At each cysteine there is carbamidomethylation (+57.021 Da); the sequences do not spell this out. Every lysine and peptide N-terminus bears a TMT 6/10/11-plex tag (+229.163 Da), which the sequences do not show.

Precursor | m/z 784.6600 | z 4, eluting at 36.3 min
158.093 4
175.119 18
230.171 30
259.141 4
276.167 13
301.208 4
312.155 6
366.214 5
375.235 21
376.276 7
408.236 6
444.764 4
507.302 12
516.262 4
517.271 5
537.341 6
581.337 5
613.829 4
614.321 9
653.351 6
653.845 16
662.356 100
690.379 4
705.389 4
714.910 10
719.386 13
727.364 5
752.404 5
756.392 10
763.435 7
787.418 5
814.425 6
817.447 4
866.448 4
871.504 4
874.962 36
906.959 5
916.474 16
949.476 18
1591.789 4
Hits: {"ASEASRPIM[Oxidation]AQNPVDPPGRPEVTDVTR": 0.90}
Modifications: oxidation on M9 | Calculated monoisotopic mass: 3134.5982 Da | Share of listed intensity explained: 59% | Backbone bonds with an ion: 8 of 26 | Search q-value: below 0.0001 | Protein's organism: Mus musculus | Residues the ladder does not order: S2-D15, P17-R19, P20-E21, V22-D24
Marked peaks: y12^2 662.36; whole tag 230.17; y3 375.24; y1 175.12; y12-NH3^2 653.85; y8 916.47; y2 276.17; y12-H2O^2 653.35; b6-NH3 814.43; PPGR internal 408.24; PVD internal 312.16; b15^2 906.96; y1-NH3 158.09; b1 301.21; y11^2 613.83; y2-NH3 259.14; y6 690.38

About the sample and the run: Sampled organism(s): Mus musculus. Sample details: material: skeletal muscle. Protein cleavage by trypsin. The peptides were measured on Q Exactive HF.